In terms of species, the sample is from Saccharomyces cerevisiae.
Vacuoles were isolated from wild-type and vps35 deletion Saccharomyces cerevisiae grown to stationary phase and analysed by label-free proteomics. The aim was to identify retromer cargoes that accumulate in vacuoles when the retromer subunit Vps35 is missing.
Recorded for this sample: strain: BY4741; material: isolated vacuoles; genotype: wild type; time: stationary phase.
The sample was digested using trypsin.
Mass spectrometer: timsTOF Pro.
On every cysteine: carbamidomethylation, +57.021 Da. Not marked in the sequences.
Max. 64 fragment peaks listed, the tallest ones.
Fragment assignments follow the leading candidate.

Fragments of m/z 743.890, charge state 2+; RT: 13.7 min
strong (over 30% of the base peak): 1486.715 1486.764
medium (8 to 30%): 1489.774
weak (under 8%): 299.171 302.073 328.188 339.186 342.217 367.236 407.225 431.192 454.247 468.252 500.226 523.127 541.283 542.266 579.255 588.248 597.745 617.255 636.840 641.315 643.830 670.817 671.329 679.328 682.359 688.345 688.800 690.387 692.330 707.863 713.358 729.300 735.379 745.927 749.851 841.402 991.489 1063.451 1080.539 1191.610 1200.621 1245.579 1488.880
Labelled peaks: 407.23 y3 +YPK, 682.36 y5 +FQ, 690.39 b6, 1080.54 b9 +DFQ, 735.38 precursor-NH3^2+, 1486.76 precursor
Possible peptides: {"LPPRPEDFQYPK": "90%"}
Theoretical neutral mass: 1485.7616 Da
Cleavages seen: 3 of 11
Protein's organism: Saccharomyces cerevisiae
Observed mass: 1485.765 Da
Residues whose order the peaks leave open: L1-E6, F8-Q9, Y10-K12